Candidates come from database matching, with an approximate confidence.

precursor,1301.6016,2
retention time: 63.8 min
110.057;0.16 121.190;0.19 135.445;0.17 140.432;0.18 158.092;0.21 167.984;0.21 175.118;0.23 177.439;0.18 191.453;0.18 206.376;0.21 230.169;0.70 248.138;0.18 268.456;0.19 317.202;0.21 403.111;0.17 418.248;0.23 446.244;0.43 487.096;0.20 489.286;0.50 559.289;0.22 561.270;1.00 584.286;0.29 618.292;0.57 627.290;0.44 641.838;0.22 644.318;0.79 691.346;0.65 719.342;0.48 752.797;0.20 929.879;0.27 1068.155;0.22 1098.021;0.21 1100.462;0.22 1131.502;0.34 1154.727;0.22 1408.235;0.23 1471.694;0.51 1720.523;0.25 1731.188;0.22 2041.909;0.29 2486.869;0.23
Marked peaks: 175.118 is y1, 644.318 is y6, 1471.694 is y16, 2041.909 is y22, 317.202 is b1, 446.244 is b2, 561.270 is b3, 618.292 is b4, 719.342 is b5, 1131.502 is b9, 158.092 is y1-NH3, 627.290 is y6-NH3, 418.248 is a2, 691.346 is a5, 230.169 is whole tag
Leading candidate: (tmt)-SEDGTPAEDGTPAATGGSQPPSMGR
Reliability: very likely
PTMs: a TMT 6/10/11-plex tag on the N-terminus; Chemical formula: C102[13C]4H169N30[15N]O43S; Monoisotopic mass: 2601.1816 Da; Precursor error: +2.7 ppm; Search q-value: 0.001; Taxon: Homo sapiens; Residues the ladder does not order: P6-D9, G10-Q19, P20-G24

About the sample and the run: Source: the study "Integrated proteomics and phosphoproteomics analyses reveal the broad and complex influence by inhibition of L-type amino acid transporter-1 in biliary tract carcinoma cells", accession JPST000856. organism=Homo sapiens. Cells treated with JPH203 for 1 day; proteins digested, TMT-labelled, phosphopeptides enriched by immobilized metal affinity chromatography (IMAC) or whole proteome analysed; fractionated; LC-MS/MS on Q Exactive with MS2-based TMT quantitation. Recorded for this sample: strain: KKU-213; material: biliary tract cancer cells; extract: whole proteome. Protease for the digest: trypsin. Instrument: Q Exactive.